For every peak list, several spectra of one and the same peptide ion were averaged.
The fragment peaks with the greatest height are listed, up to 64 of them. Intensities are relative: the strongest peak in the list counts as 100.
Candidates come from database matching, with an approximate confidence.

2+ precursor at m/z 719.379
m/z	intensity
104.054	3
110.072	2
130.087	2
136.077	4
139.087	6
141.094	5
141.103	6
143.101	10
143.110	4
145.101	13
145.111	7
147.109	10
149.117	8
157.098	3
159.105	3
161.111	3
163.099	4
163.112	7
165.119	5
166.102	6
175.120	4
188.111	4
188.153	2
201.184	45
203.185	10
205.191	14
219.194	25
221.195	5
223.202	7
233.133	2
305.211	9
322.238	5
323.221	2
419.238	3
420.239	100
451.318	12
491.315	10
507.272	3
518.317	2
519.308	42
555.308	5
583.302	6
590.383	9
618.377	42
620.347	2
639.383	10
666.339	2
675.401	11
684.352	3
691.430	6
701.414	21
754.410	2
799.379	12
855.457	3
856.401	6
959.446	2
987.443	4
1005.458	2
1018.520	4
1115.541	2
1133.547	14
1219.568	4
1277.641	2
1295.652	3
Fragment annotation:
| m/z | ion |
|---|---|
| 451.32 | y1 |
| 639.38 | y3 |
| 754.41 | y4 |
| 855.46 | y5 |
| 1018.52 | y6 |
| 420.24 | b1 |
| 583.30 | b2 |
| 684.35 | b3 |
| 799.38 | b4 |
| 856.40 | b5 |
| 987.44 | b6 |
| 666.34 | b3-H2O |
| 555.31 | a2 |
| 959.45 | a6 |
| 104.05 | M immonium |
| 136.08 | Y immonium |
| 305.21 | tag ion |
Rank 1: (itraq8)-DYTDGMK(itraq8)
Confidence: 99%
Monoisotopic mass: 1436.7431 Da
Explained intensity: 31%
Source protein: Fumarate reductase iron-sulfur subunit (frdB, P0AC47)
Order not shown by the fragments: none

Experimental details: The sample material stems from Escherichia coli. Frag. method: HCD.